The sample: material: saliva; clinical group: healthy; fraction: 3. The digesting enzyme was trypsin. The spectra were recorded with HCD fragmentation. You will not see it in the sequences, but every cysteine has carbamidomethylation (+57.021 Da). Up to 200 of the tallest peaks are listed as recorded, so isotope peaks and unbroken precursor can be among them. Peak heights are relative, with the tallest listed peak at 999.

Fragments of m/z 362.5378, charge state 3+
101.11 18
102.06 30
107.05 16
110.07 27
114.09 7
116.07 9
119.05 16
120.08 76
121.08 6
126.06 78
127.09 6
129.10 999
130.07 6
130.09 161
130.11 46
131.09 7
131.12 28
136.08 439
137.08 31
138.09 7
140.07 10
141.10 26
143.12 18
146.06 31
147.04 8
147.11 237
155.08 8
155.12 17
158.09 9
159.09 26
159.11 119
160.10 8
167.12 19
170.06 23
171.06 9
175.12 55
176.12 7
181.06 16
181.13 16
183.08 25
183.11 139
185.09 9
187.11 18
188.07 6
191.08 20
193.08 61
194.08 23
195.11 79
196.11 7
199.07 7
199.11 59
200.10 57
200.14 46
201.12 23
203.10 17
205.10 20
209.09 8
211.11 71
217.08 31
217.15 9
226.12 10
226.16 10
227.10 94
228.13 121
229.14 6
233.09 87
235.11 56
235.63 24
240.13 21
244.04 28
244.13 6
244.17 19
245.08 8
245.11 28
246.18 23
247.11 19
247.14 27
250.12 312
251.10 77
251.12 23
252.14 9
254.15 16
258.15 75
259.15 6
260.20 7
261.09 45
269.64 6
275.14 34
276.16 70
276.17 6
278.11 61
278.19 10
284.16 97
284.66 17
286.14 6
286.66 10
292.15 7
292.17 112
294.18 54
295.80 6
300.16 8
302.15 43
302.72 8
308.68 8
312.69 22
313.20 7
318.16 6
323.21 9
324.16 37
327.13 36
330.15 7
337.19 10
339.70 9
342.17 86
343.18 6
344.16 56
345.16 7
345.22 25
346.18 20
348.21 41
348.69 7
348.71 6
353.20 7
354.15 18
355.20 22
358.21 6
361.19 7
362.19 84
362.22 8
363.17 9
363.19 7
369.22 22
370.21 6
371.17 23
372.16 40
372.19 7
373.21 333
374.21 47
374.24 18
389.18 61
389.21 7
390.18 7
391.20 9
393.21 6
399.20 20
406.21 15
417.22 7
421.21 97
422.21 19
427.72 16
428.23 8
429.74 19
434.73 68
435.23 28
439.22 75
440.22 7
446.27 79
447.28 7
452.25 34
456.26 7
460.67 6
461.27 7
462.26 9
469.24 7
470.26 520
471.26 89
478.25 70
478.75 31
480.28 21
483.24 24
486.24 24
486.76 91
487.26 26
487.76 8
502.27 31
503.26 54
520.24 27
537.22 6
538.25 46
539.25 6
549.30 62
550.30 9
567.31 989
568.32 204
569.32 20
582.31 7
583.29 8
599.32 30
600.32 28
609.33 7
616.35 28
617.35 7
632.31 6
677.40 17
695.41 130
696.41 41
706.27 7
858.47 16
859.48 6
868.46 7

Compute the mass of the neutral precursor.
Multiplying (m/z − 1.00728) by 3 gives a neutral mass of 1084.592 Da.

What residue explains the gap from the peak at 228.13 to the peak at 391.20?
Subtraction gives 163.07, which matches the residue mass of tyrosine (Y) (163.06).

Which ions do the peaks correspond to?
147.11 = y1+ +K, 276.16 = y2+ +Q[Deamidated], 373.21 = y3+ +P, 187.11 = y3++, 470.26 = y4+ +P, 235.63 = y4++, 567.31 = y5+ +P, 284.16 = y5++, 695.41 = y6+ +K, 348.21 = y6++, 858.47 = y7+ +Y, 429.74 = y7++, 486.76 = y8++ +N, 228.13 = b2+ +LN, 391.20 = b3+ +Y, 616.35 = b5+ +KP, 308.68 = b5++, 129.10 = y1-H2O+, 130.09 = y1-NH3+, 258.15 = y2-H2O+, 355.20 = y3-H2O+, 452.25 = y4-H2O+, 339.70 = y6-NH3++, 478.25 = y8-NH3++, 211.11 = b2-NH3+, 502.27 = b4-NH3+, 599.32 = b5-NH3+, 300.16 = b5-NH3++, 348.69 = b6-NH3++, 200.14 = a2+, 167.12 = internal PP-CO, 195.11 = internal PP, 199.11 = internal PQ[Deamidated]-CO, 226.16 = internal KP, 227.10 = internal PQ[Deamidated], 250.12 = internal NY-CO, 278.11 = internal NY, 292.17 = internal YK, 323.21 = internal KPP, 324.16 = internal PPQ[Deamidated], 406.21 = internal NYK, 421.21 = internal PPPQ[Deamidated], 503.26 = internal NYKP, 101.11 = K immonium, 136.08 = Y immonium, 130.11 = y1-H2O+ isotope, 131.09 = y1-NH3+ isotope, 137.08 = Y immonium isotope, 229.14 = b2+ isotope, 251.12 = internal NY-CO isotope, 259.15 = y2-H2O+ isotope, 284.66 = y5++ isotope, 348.71 = y6++ isotope, 374.21 = y3+ isotope, 422.21 = internal PPPQ[Deamidated] isotope, 471.26 = y4+ isotope, 478.75 = y8-NH3++ isotope, 487.26 = y8++ isotope, 487.76 = y8++ 2nd isotope, 568.32 = y5+ isotope, 569.32 = y5+ 2nd isotope, 617.35 = b5+ isotope, 696.41 = y6+ isotope, 859.48 = y7+ isotope

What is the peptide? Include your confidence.
LNYKPPPQ[Deamidated]K
Conf.: almost certain, 99%

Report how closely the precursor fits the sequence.
The theoretical m/z is 362.5378, which gives an error of -0.1 ppm.

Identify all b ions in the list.
b2, b3 and b5.

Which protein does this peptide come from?
Rho GDP-dissociation inhibitor 2 (ARHGDIB, P52566), residues 22 to 30.